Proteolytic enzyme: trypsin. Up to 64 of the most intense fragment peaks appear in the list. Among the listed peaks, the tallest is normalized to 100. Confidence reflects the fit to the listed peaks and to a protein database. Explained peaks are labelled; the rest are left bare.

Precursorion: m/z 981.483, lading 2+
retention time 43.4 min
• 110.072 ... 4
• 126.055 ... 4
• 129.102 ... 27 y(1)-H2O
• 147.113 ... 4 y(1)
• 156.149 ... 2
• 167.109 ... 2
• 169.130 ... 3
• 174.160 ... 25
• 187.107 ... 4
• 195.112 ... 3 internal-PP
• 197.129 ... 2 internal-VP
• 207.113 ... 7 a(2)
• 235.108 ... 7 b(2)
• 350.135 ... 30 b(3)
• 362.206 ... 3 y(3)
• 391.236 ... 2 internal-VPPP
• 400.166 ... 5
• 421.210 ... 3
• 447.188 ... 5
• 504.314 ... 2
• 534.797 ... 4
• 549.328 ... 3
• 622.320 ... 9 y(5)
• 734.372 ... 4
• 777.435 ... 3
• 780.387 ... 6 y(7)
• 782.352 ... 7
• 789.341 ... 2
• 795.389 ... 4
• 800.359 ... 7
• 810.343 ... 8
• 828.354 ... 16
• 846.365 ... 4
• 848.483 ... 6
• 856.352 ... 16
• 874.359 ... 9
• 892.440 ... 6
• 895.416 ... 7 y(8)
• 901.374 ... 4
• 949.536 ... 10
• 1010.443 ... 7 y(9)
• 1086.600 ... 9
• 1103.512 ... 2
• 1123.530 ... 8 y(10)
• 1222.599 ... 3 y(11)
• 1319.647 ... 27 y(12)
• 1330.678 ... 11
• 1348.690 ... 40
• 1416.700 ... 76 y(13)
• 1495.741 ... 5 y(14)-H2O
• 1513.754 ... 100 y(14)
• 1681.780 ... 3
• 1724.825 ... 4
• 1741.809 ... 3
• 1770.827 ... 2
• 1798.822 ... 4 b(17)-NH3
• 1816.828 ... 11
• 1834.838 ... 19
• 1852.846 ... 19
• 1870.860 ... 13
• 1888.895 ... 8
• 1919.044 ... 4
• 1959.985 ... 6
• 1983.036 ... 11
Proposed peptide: SFDVPPPVIDDASPYSQK (very likely)
Modifications: none
Bond coverage: 13 of 17
Stretches of unproven order: S1-F2, A12-S13, P14-Y15, S16-Q17